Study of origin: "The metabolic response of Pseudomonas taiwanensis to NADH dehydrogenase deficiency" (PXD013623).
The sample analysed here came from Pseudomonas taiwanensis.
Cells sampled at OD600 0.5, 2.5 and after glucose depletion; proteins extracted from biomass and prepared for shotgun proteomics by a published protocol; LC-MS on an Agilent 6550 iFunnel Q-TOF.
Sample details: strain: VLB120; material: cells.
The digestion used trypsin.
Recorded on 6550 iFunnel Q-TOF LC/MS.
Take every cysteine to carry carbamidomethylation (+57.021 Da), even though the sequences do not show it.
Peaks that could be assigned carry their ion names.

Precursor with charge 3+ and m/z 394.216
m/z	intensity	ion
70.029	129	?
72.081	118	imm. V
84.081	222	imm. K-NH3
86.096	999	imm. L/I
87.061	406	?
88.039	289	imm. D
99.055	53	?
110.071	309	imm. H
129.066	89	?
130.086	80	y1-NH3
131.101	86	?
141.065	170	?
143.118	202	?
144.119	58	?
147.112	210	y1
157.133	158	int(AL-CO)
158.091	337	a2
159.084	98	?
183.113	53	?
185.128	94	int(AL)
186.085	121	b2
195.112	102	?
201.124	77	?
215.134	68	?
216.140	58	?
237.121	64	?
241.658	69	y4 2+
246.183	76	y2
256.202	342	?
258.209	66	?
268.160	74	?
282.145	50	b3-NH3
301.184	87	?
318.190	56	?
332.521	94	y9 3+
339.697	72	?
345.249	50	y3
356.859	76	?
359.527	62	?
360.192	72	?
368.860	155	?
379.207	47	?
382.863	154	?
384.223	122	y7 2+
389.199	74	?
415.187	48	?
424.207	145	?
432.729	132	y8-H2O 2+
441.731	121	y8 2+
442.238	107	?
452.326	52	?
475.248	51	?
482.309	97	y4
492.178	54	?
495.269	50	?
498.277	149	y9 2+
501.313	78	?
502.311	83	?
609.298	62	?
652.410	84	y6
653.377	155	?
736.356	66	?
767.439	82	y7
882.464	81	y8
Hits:
  NALDN[+0.9840]GLHVVK, 99%
PTMs: deamidation on N5; Share of listed intensity explained: 51%; Bonds covered: 8 of 10; Measured neutral mass: 1179.626 Da; Residues the ladder does not order: N1-A2, G6-L7